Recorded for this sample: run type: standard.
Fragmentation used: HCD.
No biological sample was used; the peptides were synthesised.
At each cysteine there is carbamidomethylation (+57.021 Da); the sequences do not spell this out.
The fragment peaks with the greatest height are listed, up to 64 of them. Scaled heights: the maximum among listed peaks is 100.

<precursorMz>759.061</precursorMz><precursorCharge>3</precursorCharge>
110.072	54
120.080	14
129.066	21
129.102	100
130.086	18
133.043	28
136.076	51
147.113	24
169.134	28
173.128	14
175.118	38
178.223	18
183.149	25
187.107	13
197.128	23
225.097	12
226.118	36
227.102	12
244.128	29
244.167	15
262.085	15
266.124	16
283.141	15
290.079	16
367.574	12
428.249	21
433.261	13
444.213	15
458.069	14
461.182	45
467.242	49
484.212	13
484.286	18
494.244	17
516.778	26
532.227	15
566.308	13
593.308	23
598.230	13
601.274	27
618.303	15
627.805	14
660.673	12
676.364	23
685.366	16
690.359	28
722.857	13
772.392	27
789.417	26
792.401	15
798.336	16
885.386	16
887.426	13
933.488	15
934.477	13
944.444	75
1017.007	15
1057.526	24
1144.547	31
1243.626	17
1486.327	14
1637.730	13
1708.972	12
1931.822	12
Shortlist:
1) KDPVVHQEVVSLGDSNSHSLK | high, 99%
PTMs: none
Formula: C97H159N29O34
Bond coverage: 11 of 20
Observed mass: 2274.161 Da
Residues whose order the peaks leave open: K1-D2, P3-E8, N16-S17, H18-L20
Assigned peaks: 129.102 y1-H2O | 944.444 y9 | 110.072 imm(H) | 467.242 b8++ | 226.118 b2-H2O | 1144.547 y11 | 244.128 b2 | 690.359 int(PVVHQE) | 772.392 y7 | 516.778 b9++ | 1057.526 y10 | 147.113 y1 | 484.286 y4 | 130.086 y1-NH3 | 1243.626 y12 | 685.366 y6 | 933.488 b8 | 444.213 y8++ | 887.426 y8 | 566.308 b10++ | 227.102 b2-NH3